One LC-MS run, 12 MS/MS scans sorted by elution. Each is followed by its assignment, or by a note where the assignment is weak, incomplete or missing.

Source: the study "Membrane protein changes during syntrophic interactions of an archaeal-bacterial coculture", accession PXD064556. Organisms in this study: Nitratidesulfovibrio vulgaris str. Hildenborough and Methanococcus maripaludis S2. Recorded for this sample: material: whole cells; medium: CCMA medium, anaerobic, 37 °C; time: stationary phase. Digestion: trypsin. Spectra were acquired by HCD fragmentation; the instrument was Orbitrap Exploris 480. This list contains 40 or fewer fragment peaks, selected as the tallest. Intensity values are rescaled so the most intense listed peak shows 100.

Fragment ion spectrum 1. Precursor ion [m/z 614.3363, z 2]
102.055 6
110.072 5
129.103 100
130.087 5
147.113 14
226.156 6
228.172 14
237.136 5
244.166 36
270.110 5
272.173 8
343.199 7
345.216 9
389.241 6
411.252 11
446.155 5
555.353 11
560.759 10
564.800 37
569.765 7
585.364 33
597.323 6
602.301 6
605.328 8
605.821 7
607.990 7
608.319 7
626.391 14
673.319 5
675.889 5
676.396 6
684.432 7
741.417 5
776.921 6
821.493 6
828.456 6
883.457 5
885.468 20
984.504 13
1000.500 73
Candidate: unknown
Observed mass: 1226.658 Da

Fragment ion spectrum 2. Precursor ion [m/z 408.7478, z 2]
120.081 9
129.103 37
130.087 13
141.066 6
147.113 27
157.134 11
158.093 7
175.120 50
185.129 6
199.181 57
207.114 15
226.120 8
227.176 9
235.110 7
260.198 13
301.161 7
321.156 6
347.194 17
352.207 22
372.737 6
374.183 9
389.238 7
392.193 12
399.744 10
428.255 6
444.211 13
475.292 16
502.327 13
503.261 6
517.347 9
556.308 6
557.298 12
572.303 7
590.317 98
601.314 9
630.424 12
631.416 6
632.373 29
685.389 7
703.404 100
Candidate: EGKEILK
Match confidence: 85%
Lower-ranked matches: none in contention
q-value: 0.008
Observed mass: 815.481 Da
What each peak is: {"129.103": "y1-H2O+", "130.087": "y1-NH3+", "147.113": "y1+", "260.198": "y2+", "399.744": "parent-H2O++", "444.211": "b4+", "502.327": "y4+", "557.298": "b5+", "630.424": "y5+"}

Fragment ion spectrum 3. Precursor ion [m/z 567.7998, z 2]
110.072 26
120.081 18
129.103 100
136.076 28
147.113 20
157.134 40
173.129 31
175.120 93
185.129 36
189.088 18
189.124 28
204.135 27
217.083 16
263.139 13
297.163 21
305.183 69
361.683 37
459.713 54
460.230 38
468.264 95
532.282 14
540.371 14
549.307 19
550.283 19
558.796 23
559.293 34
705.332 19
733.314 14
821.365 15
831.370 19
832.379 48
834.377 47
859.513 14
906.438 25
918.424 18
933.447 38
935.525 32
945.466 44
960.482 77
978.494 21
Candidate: ALVEERFDR
Match confidence: 90%
Lower-ranked matches: none in contention
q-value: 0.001
Observed mass: 1133.585 Da
What each peak is: {"120.081": "F immonium", "157.134": "a2+", "175.120": "y1+", "185.129": "b2+", "297.163": "y4++", "361.683": "y5++", "532.282": "y8++", "558.796": "parent-H2O++", "559.293": "parent-NH3++", "705.332": "y5-NH3+", "834.377": "y6-NH3+", "933.447": "y7-NH3+", "960.482": "b8+"}

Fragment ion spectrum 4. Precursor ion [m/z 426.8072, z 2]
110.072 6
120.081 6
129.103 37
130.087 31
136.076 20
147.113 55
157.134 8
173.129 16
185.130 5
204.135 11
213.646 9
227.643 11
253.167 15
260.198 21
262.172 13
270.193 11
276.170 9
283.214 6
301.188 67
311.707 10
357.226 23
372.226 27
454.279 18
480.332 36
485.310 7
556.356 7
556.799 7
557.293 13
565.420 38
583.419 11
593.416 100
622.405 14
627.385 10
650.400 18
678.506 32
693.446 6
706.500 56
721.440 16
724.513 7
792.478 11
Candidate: LRPLILK
Match confidence: 65%
Lower-ranked matches: none in contention
Observed mass: 851.600 Da
What each peak is: {"129.103": "y1-H2O+", "130.087": "y1-NH3+", "147.113": "y1+", "253.167": "b2-NH3+", "260.198": "y2+", "270.193": "b2+", "480.332": "b4+", "565.420": "a5+", "583.419": "y5+", "593.416": "b5+", "678.506": "a6+", "706.500": "b6+"}
Probably co-isolated: SLRPPVAAIAPGK, charge 3, m/z 426.26; its peaks: y2+ 204.135, y3+ 301.188, b3+ 357.226, y4+ 372.226, b4+ 454.279, y5+ 485.310, y7+ 627.385, b6+ 650.400, b7+ 721.440, b8+ 792.478

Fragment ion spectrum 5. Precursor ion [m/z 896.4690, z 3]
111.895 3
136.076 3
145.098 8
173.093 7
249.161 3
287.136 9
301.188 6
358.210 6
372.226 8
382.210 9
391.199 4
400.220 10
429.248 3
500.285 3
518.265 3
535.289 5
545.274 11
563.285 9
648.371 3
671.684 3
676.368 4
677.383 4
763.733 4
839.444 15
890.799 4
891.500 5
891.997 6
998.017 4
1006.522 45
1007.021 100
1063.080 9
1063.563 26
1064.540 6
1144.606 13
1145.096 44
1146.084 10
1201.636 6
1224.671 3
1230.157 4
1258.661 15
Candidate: not identified
Observed mass: 2686.385 Da

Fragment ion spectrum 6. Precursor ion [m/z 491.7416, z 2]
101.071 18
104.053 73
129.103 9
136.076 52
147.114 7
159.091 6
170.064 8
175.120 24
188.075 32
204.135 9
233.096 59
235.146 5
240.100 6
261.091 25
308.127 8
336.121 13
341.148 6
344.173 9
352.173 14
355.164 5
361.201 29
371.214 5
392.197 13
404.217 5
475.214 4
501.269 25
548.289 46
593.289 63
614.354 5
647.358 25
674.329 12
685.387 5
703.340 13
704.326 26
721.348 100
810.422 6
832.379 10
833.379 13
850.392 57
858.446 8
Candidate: not identified
Observed mass: 981.469 Da
Several fragments fit a peptide of similar m/z: YERPQIALPAGEK, charge 3, m/z 491.27; its peaks: y1+ 147.114, y4+ 404.217, y5+ 501.269, y6+ 614.354, b5+ 674.329, y7+ 685.387, b7+ 858.446

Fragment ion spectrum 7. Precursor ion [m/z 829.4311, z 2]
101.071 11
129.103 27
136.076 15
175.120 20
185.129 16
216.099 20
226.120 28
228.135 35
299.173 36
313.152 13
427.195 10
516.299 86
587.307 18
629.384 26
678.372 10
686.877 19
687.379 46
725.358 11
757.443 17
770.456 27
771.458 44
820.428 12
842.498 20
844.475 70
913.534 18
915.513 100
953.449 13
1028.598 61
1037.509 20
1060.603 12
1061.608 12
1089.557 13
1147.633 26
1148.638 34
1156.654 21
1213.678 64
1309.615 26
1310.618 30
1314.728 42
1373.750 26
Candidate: not identified
Observed mass: 1656.848 Da
Several fragments fit a peptide of similar m/z: AGSQTGQLASQLPLMR, charge 2, m/z 829.44; its peaks: y1+ 175.120, b3+ 216.099, y4+ 516.299, y5+ 629.384, y6+ 757.443, y7+ 844.475, y8+ 915.513, y9+ 1028.598, y10+ 1156.654, y11+ 1213.678, y12+ 1314.728

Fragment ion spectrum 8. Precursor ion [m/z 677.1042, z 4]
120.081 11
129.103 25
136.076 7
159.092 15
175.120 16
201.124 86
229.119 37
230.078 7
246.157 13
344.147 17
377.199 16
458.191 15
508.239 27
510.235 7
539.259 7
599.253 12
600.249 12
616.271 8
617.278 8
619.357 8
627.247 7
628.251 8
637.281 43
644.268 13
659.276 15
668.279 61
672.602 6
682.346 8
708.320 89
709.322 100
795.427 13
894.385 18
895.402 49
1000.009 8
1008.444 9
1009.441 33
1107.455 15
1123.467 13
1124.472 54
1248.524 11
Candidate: not identified
Observed mass: 2704.388 Da
Several fragments fit a peptide of similar m/z: DLDNWAEMMAR, charge 2, m/z 676.30; its peaks: y1+ 175.120, b2+ 229.119, y2+ 246.157, b3+ 344.147, y3+ 377.199, b4+ 458.191, y4+ 508.239, y5+ 637.281, b5+ 644.268, y6+ 708.320, y8+ 1008.444, y9+ 1123.467

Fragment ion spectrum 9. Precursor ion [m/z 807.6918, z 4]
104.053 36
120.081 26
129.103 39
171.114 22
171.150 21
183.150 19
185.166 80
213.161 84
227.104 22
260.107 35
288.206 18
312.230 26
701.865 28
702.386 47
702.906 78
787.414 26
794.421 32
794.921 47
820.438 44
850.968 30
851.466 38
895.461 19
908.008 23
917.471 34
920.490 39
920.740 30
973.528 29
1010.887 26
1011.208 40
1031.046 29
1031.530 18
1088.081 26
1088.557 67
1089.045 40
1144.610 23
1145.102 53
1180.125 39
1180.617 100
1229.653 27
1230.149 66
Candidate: no peptide assigned
Observed mass: 3226.738 Da

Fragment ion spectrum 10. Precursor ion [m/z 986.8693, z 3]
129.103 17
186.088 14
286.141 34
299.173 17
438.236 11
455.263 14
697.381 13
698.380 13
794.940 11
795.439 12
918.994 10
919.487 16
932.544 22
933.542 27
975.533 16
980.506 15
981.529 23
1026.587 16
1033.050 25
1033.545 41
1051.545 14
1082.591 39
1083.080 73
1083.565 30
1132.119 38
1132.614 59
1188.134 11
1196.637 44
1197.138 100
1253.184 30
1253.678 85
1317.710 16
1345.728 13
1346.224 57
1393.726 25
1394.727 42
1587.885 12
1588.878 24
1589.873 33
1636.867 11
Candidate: LGAVDGRGRLLNGDELLSLYAREMLAR
Match confidence: 60%
Lower-ranked matches: none in contention
Observed mass: 2957.586 Da
What each peak is: {"438.236": "b5-H2O+", "918.994": "b18++", "975.533": "b19++", "1394.727": "b14+", "1636.867": "b16+"}

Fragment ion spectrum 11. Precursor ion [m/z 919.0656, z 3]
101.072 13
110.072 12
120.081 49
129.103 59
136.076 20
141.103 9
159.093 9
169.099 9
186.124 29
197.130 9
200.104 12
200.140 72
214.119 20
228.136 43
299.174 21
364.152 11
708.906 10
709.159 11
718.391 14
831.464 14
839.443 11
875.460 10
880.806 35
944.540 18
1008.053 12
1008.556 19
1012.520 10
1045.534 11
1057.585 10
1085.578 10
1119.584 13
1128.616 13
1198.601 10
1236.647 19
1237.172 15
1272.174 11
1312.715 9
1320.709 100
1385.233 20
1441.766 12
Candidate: unknown
Observed mass: 2754.175 Da

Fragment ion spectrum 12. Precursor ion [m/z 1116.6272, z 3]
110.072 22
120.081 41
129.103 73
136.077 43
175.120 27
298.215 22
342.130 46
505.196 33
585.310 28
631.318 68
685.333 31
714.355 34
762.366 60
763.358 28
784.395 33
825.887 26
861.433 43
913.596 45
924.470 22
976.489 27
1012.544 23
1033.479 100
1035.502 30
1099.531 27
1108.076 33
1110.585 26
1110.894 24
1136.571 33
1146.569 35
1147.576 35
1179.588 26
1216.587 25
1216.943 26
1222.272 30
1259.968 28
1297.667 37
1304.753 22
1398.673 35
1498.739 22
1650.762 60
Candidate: no reliable match
Observed mass: 3346.860 Da